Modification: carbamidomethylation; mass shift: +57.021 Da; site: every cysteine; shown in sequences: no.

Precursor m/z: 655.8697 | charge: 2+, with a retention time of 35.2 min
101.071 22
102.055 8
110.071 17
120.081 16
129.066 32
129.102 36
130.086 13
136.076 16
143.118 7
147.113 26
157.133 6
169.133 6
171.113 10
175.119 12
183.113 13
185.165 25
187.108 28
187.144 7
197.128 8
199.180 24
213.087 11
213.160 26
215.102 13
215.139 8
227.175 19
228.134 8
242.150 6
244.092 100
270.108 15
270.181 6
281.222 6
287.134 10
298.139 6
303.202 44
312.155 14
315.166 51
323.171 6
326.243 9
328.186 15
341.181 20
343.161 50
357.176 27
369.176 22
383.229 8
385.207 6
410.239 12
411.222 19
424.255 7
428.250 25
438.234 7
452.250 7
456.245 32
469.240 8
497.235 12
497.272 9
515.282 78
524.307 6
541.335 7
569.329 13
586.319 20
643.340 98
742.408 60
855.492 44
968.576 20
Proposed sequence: GADVLLVGAPDGVK (99%)
Calculated monoisotopic mass: 1309.7242 Da
Backbone bonds with an ion: 10 of 13
Precursor neutral mass: 1309.725 Da
Order not fixed by the main ion series: G1-A2, P10-D11, G12-V13
Peak labels: 101.071 (a2) | 129.066 (b2) | 129.102 (y1-H2O) | 130.086 (y1-NH3) | 147.113 (y1) | 185.165 (internal VL-CO) | 187.108 (internal DV-CO) | 199.180 (internal LL-CO) | 213.087 (internal PD) | 213.160 (internal VL) | 215.102 (internal DV) | 227.175 (internal LL) | 228.134 (internal VGA) | 244.092 (b3) | 270.108 (internal PDG) | 270.181 (internal LVG) | 303.202 (y3) | 315.166 (a4) | 326.243 (internal VLL) | 328.186 (internal DVL) | 343.161 (b4) | 369.176 (internal PDGV) | 428.250 (y9^2) | 438.234 (b5-H2O) | 456.245 (b5) | 497.272 (y5-H2O) | 515.282 (y5) | 541.335 (a6) | 569.329 (b6) | 586.319 (y6) | 643.340 (y7) | 742.408 (y8) | 855.492 (y9) | 968.576 (y10)

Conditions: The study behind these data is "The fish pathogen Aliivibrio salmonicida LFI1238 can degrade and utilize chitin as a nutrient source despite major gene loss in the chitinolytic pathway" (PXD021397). Taxon: Aliivibrio salmonicida LFI1238. Recorded for this sample: strain: LFI1238; medium: minimal medium with 1% beta-chitin as sole carbon source; time: mid-exponential phase. Protease used: trypsin. MS2 spectra: HCD, acquired on Q Exactive.